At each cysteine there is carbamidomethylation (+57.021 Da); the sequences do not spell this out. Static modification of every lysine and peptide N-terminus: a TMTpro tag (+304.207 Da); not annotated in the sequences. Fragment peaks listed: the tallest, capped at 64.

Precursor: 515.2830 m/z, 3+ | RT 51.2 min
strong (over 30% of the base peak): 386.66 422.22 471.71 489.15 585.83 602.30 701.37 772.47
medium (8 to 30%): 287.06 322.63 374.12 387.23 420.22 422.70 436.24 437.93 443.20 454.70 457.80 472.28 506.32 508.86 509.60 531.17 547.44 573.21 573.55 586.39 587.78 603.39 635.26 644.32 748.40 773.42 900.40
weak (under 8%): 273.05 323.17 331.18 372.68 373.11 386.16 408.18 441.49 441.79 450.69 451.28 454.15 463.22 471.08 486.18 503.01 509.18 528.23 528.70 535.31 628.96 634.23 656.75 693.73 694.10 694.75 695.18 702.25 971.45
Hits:
* MHAQAVIDAAGR - 99%
Share of listed intensity explained: 64%
Cleavages seen: 8 of 11
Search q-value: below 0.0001
Protein: Transcriptional regulator, IclR family (KY5_5729c, A0A291QGV0)
Position in protein: 218-229
Protein's organism: Streptomyces formicae
Precursor neutral mass: 1542.827 Da
Stretches of unproven order: Q4-A5, G11-R12
Assignments: b2^2+ = 287.06, b3^2+ = 322.63, y4 = 374.12, y8^2+ or b4^2+ = 386.66, a1 = 408.18, b5^2+ = 422.22, b1 = 436.24, y9^2+ = 450.69, b6^2+ = 471.71, y10^2+ = 486.18, y5 = 489.15, precursor-18^3+ = 509.60, b7^2+ = 528.23, b2 = 573.21, b8^2+ = 585.83, y6 = 602.30, y6 isotope = 603.39, b3 = 644.32, b10^2+ = 656.75, y7 = 701.37, y7 isotope = 702.25, y8 or b4 = 772.47, y9 = 900.40, y10 = 971.45

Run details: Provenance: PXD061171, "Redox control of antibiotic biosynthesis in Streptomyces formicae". Sample species: Streptomyces formicae. The sample: material: whole-cell biomass; medium: SFM agar; time: 5 days growth. Proteins were subjected to digestion with trypsin. The peptide ions were fragmented by CID; the mass spectrometer was Orbitrap Eclipse. The fragment scans are low resolution (about ±0.5 m/z).